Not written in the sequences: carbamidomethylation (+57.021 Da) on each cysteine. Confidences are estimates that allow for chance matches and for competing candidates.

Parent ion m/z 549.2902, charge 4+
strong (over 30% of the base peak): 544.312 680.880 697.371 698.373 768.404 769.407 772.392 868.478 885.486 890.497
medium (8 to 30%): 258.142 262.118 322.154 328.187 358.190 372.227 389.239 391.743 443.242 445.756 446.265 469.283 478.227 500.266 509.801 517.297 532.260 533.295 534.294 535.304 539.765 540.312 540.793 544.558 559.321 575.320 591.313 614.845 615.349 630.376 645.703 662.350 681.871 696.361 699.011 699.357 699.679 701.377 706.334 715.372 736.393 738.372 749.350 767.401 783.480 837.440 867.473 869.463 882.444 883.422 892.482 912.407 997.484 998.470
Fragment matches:
ion	m/z
y3 +LEK	389.24
y4 +Q	517.30
y5 +L	630.38
y7 +PY	890.50
y7^2	445.76
y8^2 +K	509.80
y11^2 +NEV	680.88
b4	478.23
b5 +L	591.31
b6 +D	706.33
y2-H2O	258.14
y4-NH3	500.27
y10-H2O^2	614.85
y10-NH3^2	615.35
y12-NH3^2	736.39
Top hit: AKYDLDQNEVKPYLQLEK - very strong
Modified residues: none; Calculated monoisotopic mass: 2193.1317 Da; Source protein: Peptidyl-dipeptidase Dcp (dcp, Q1DA16); Position in protein: 391-408; Precursor neutral mass: 2193.132 Da

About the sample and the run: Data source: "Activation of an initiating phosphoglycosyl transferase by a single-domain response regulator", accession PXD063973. The sample under study is from Myxococcus xanthus DK 1622. The protease here was trypsin. Spectra were acquired by HCD fragmentation; the instrument was Orbitrap Exploris 480.